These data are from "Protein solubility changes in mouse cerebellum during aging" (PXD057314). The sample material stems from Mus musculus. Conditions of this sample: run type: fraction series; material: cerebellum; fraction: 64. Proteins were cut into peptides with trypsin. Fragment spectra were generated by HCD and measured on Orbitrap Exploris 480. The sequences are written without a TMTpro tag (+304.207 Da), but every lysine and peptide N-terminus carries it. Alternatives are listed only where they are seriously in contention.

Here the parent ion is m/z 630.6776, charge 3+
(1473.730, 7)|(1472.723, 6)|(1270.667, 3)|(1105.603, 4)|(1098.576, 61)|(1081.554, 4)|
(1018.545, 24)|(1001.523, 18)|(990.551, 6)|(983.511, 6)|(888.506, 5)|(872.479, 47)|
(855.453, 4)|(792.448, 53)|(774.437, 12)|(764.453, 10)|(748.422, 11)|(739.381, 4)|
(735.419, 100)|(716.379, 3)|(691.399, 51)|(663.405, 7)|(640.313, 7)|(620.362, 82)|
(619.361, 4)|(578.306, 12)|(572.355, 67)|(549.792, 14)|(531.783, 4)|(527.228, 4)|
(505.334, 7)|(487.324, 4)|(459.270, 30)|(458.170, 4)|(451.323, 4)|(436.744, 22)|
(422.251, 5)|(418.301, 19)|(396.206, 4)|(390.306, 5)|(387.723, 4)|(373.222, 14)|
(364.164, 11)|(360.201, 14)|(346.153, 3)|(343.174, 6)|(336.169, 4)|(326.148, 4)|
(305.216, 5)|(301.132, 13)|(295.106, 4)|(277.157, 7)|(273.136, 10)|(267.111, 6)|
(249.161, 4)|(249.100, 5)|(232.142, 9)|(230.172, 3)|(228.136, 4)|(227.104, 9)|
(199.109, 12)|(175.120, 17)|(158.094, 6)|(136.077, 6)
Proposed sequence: LSDATPEHYLVQGR (99%)
Modifications: only the fixed ones; Explained intensity: 92%; From protein: Paladin (Pald1, P70261); Residues: 88-101; Observed mass: 1889.011 Da; Order not shown by the fragments: none
Fragment annotation:
(1473.730, 7) = y13 13C|(1472.723, 6) = y13|(1270.667, 3) = y11|(1105.603, 4) = none|(1098.576, 61) = y9|(1081.554, 4) = y9-NH3|
(1018.545, 24) = b7|(1001.523, 18) = y8|(990.551, 6) = a7|(983.511, 6) = y8-H2O|(888.506, 5) = none|(872.479, 47) = y7|
(855.453, 4) = y7-NH3|(792.448, 53) = b5|(774.437, 12) = b5-H2O|(764.453, 10) = a5|(748.422, 11) = none|(739.381, 4) = int PEHYLV|
(735.419, 100) = y6|(716.379, 3) = b10++|(691.399, 51) = b4|(663.405, 7) = a4|(640.313, 7) = int PEHYL|(620.362, 82) = b3|
(619.361, 4) = none|(578.306, 12) = b8++|(572.355, 67) = y5|(549.792, 14) = y9++|(531.783, 4) = none|(527.228, 4) = int PEHY|
(505.334, 7) = b2|(487.324, 4) = b2-H2O|(459.270, 30) = y4|(458.170, 4) = none|(451.323, 4) = none|(436.744, 22) = y7++|
(422.251, 5) = none|(418.301, 19) = b1|(396.206, 4) = none|(390.306, 5) = a1|(387.723, 4) = none|(373.222, 14) = none|
(364.164, 11) = int PEH|(360.201, 14) = y3|(346.153, 3) = int PEH-H2O|(343.174, 6) = y3-NH3|(336.169, 4) = none|(326.148, 4) = none|
(305.216, 5) = intact tag|(301.132, 13) = int HY|(295.106, 4) = none|(277.157, 7) = int YL|(273.136, 10) = int HY-CO|(267.111, 6) = int EH|
(249.161, 4) = int YL-CO|(249.100, 5) = int EH-H2O|(232.142, 9) = y2|(230.172, 3) = none|(228.136, 4) = int VQ|(227.104, 9) = int PE|
(199.109, 12) = int TP|(175.120, 17) = y1|(158.094, 6) = y1-NH3|(136.077, 6) = imm(Y)